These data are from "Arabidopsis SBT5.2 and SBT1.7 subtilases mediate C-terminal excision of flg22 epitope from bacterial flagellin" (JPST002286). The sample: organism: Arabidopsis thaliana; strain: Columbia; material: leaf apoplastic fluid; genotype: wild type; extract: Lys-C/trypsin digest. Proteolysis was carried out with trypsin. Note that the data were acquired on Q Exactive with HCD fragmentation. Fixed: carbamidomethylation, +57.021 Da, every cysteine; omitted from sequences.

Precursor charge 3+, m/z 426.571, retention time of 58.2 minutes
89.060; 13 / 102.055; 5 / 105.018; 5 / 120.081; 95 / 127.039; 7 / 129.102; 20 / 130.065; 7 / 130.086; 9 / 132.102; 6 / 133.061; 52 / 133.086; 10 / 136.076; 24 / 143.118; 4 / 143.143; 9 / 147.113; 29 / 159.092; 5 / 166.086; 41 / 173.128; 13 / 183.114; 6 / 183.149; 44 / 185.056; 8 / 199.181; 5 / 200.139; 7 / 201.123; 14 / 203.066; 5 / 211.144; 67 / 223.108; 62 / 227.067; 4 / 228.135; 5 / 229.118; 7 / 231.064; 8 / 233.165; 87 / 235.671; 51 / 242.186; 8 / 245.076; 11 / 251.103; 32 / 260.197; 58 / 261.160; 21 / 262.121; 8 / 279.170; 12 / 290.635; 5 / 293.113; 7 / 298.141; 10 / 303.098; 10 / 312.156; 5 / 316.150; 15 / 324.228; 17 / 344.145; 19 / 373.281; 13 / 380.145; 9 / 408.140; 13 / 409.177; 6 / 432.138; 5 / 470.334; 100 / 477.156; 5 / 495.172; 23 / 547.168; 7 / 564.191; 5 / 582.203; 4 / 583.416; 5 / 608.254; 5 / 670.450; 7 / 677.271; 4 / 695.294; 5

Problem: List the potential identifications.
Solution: SYEDISIPIIK, confident, 99%

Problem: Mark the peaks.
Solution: y1 147.113, y2 260.197, y3 373.281, y4 470.334, y4(2+) 235.671, y5 583.416, y6 670.450, b2 251.103, b3 380.145, b4 495.172, b5 608.254, b6 695.294, y1-H2O 129.102, y1-NH3 130.086, y2-H2O 242.186, b6-H2O 677.271, a2 223.108, internal DIS-H2O 298.141, internal DIS 316.150, internal IPI 324.228, internal YED 408.140, Imm-E 102.055, Imm-Y 136.076